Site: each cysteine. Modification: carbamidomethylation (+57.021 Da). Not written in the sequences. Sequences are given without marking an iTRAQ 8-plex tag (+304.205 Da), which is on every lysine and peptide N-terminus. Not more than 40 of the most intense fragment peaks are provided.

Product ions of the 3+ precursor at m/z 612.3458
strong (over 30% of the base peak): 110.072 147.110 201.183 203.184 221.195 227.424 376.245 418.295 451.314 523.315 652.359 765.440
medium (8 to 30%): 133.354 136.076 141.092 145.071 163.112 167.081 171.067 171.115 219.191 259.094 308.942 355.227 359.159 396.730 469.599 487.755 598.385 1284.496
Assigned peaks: 376.245 [b1], 396.730 [y4-NH3 2+], 451.314 [y1], 523.315 [b2], 598.385 [y2], 652.359 [b3], 765.440 [b4]
Proposed sequence: AFELFNPNFK, very strong
Chemical formula: C74[13C]14H131N19[15N]2O21 | Theoretical neutral mass: 1834.0239 Da | Mass error: -4.5 ppm | Explained intensity: 35% | Cleavages seen: 6 of 9 | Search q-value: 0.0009 | Observed mass: 1834.016 Da

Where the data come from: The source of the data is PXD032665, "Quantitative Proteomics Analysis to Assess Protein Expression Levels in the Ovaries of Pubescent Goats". Organism of origin: Capra hircus. The sample: strain: Anhui white goat; material: ovary; itraq mix: prepubertal and pubertal ovaries. Enzyme: trypsin. Instrument | Q Exactive HF.